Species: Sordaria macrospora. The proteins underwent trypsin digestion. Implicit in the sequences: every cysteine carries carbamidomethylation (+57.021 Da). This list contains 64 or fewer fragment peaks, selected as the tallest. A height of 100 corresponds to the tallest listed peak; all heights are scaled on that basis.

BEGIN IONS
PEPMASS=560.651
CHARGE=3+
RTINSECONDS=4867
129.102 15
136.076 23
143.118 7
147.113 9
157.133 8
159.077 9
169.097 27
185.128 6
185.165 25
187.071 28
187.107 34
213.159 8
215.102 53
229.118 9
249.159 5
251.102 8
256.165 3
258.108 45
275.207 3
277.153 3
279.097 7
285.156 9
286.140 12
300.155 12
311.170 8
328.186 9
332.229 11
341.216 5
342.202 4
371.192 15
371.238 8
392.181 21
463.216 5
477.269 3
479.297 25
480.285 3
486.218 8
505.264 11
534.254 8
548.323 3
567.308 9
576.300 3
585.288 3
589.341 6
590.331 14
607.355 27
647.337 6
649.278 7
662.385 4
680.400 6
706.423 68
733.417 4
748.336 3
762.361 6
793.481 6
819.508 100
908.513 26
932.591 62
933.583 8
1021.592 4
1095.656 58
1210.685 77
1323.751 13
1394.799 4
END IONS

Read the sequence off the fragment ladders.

With a charge of 3+, the precursor at m/z 560.651 amounts to 1678.931 Da as a neutral molecule.

In the y series, reading runs from the C-terminus and begins at water plus a proton (19.018):
y1 147.113: +128.095 = K
y2 275.207: +128.094 = K
y3 332.229: +57.022 = G
y4 479.297: +147.068 = F
y5 607.355: +128.058 = Q
y6 706.423: +99.068 = V
y7 819.508: +113.085 = L/I
y8 932.591: +113.083 = L/I
y9 1095.656: +163.065 = Y
y10 1210.685: +115.029 = D
y12 1394.799: +184.114 = maybe A + L/I; order not shown
Interval from the last y ion to the full peptide (MH+): 285.14 = maybe E + R, or V + W; order not shown

For the b series, read from the N-terminus and start from a proton (1.007):
b2 215.102: +214.095 = maybe D + V; order not shown
b3 286.140: +71.038 = A
b(n) 585.288: +299.148 = maybe L/I + W; order not shown

Partial sequence: (214.095 Da)A(184.114 Da)DYLLVQFGKK. Leu and Ile weigh the same, so both are written L.

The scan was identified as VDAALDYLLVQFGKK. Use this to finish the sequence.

The gap of 214.095 is VD, calculated 214.095.
The gap of 184.114 is AL, calculated 184.121.
The peptide's calculated mass is 1678.929 Da.

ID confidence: almost certain
Fragment assignments: 147.113 [y1], 275.207 [y2], 332.229 [y3], 479.297 [y4], 607.355 [y5], 706.423 [y6], 819.508 [y7], 932.591 [y8], 1095.656 [y9], 1210.685 [y10], 662.385 [y11^2], 1394.799 [y12], 733.417 [y13^2], 215.102 [b2], 286.140 [b3], 585.288 [b6], 129.102 [y1-H2O], 590.331 [y5-NH3], 187.107 [a2], 157.133 [AL-CO internal], 159.077 [DA-CO internal], 185.128 [AL internal], 185.165 [LV-CO internal], 187.071 [DA internal], 213.159 [LV internal], 229.118 [LD internal], 249.159 [YL-CO internal], 251.102 [DY-CO internal], 256.165 [AAL internal], 258.108 [DAA internal], 277.153 [YL internal], 279.097 [DY internal], 300.155 [ALD internal], 341.216 [LVQ internal], 371.192 [DAAL internal], 392.181 [LDY internal], 463.216 [ALDY internal], 505.264 [LDYL internal], 136.076 [immonium Y]